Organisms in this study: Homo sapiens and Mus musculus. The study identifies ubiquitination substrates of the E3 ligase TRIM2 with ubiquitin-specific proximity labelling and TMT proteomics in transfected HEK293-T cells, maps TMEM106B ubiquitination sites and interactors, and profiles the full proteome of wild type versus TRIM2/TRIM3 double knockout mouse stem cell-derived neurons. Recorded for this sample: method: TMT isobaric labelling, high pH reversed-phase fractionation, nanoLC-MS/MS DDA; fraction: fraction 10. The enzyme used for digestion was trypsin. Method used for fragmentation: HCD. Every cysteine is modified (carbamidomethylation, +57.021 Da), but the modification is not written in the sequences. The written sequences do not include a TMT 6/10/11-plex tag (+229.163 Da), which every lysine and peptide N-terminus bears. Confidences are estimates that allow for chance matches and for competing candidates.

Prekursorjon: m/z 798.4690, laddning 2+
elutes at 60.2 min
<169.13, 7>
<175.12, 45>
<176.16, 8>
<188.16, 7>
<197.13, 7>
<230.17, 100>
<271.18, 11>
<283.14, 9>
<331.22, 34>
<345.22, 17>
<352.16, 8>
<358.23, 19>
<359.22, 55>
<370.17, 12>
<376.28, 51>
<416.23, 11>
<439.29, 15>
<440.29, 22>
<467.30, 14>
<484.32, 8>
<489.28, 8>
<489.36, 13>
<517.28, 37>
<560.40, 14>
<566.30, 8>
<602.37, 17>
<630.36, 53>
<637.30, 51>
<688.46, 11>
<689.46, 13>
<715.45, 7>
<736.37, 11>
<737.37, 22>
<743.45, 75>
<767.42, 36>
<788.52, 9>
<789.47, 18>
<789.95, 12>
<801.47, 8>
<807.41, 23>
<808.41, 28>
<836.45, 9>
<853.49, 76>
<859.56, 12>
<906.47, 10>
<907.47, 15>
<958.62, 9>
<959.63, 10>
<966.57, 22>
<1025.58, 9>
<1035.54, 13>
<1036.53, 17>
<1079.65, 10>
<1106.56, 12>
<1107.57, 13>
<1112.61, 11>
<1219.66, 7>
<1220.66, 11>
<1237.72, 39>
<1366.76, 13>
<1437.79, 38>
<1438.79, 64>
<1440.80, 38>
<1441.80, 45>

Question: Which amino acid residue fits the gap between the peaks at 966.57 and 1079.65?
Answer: Observed difference: 113.08. Matching residue: leucine or isoleucine (L/I). Residue mass: 113.08.

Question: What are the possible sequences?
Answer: EGTLLPGQSPVLR (99%)

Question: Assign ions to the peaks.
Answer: y1 175.12, y4 484.32, y8 853.49, y9 966.57, y10 1079.65, y12 1237.72, b1 359.22, b2 416.23, b3 517.28, b4 630.36, b5 743.45, b8 1025.58, b9 1112.61, y2-NH3 271.18, y4-NH3 467.30, y8-NH3 836.45, a1 331.22, a3 489.28, a4 602.37, a5 715.45, precursor-H2O 2+ 789.47, precursor-NH3 2+ 789.95, internal PGQ 283.14, internal PGQS 370.17, intact tag 230.17

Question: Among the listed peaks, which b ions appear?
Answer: b1, b2, b3, b4, b5, b8 and b9.